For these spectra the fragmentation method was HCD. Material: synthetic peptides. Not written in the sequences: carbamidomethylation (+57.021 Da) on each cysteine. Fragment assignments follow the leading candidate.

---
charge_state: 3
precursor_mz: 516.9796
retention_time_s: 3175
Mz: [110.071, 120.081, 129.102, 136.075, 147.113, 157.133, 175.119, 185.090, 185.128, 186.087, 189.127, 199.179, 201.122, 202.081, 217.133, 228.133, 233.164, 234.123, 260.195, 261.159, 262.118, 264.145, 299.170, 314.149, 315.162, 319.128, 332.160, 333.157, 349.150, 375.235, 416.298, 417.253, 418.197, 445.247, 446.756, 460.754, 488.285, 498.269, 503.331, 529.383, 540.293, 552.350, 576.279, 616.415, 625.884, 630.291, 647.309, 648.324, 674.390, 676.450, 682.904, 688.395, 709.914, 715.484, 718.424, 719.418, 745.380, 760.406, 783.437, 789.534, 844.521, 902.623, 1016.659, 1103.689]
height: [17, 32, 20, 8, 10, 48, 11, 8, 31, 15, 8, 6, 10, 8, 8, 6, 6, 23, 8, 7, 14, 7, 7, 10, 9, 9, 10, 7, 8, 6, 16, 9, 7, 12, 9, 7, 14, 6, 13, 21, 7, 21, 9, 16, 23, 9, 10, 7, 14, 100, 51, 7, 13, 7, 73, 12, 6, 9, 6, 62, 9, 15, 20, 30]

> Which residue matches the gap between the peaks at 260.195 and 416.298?
The match is arginine (R): gap 156.103, residue mass 156.101.

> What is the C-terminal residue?
The residue is lysine (K).

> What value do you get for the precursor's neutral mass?
Result 1547.917 Da; calc: (m/z − 1.00728) × 3.

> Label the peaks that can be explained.
mz,ion
676.450,y5
718.424,y12^2
789.534,y6
682.904,y11^2
157.133,a2
120.081,Imm-F
185.128,b2
1103.689,y9
625.884,y10^2
234.123,internal NF-CO
552.350,y9^2
529.383,y4
129.102,y1-H2O
1016.659,y8
416.298,y3
902.623,y7
186.087,internal AN
674.390,y11-NH3^2
488.285,internal NLIF
262.118,internal NF
709.914,y12-NH3^2
647.309,b6
147.113,y1
630.291,b6-NH3
760.406,b7
202.081,internal SN
260.195,y2
349.150,internal NFS
333.157,internal ANF
299.170,b3
261.159,internal IF
228.133,internal NL
233.164,internal IF-CO

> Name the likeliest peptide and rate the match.
IANFSNLIFLRLK (confidence 0.99)

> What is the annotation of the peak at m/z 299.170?
The ion at m/z 299.170 is b3, corresponding to the first 3 residues (IAN), charge 1+.